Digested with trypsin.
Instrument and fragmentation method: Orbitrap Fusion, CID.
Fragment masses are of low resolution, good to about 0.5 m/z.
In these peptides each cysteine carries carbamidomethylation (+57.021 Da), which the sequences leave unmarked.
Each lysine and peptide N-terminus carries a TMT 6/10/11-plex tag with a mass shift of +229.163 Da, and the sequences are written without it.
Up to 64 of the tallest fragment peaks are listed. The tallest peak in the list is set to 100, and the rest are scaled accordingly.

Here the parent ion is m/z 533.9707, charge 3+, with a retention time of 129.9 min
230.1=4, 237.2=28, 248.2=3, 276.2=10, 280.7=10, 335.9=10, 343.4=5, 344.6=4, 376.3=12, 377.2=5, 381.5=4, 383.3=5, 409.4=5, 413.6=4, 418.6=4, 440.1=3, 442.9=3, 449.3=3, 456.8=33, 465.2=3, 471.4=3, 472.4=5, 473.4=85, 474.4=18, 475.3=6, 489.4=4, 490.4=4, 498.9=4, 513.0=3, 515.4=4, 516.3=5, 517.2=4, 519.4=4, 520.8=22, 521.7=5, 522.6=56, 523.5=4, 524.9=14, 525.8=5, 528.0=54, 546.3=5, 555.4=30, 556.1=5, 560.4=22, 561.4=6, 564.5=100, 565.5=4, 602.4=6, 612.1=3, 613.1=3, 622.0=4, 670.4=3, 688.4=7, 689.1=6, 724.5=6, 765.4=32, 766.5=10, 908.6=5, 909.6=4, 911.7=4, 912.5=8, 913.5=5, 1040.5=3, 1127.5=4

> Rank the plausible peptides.
LQMYFQSPK
Conf.: very strong

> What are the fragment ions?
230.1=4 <?>, 237.2=28 <y2^2>, 248.2=3 <?>, 276.2=10 <?>, 280.7=10 <y3^2>, 335.9=10 <y4-H2O^2>, 343.4=5 <?>, 344.6=4 <?>, 376.3=12 <y1>, 377.2=5 <?>, 381.5=4 <?>, 383.3=5 <b4^2>, 409.4=5 <?>, 413.6=4 <?>, 418.6=4 <?>, 440.1=3 <?>, 442.9=3 <?>, 449.3=3 <?>, 456.8=33 <b5^2>, 465.2=3 <?>, 471.4=3 <b2>, 472.4=5 <?>, 473.4=85 <y2>, 474.4=18 <y2 13C>, 475.3=6 <?>, 489.4=4 <?>, 490.4=4 <?>, 498.9=4 <?>, 513.0=3 <?>, 515.4=4 <?>, 516.3=5 <?>, 517.2=4 <?>, 519.4=4 <?>, 520.8=22 <b6^2>, 521.7=5 <?>, 522.6=56 <?>, 523.5=4 <?>, 524.9=14 <?>, 525.8=5 <?>, 528.0=54 <prec-H2O^3>, 546.3=5 <?>, 555.4=30 <b7-H2O^2>, 556.1=5 <?>, 560.4=22 <y3>, 561.4=6 <y3 13C>, 564.5=100 <b7^2>, 565.5=4 <?>, 602.4=6 <b3>, 612.1=3 <?>, 613.1=3 <?>, 622.0=4 <?>, 670.4=3 <y4-H2O>, 688.4=7 <y4>, 689.1=6 <?>, 724.5=6 <?>, 765.4=32 <b4>, 766.5=10 <b4 13C>, 908.6=5 <?>, 909.6=4 <?>, 911.7=4 <?>, 912.5=8 <b5>, 913.5=5 <b5 13C>, 1040.5=3 <b6>, 1127.5=4 <b7>

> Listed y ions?
y1, y2, y3 and y4.

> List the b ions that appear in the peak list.
b2, b3, b4, b5, b6 and b7.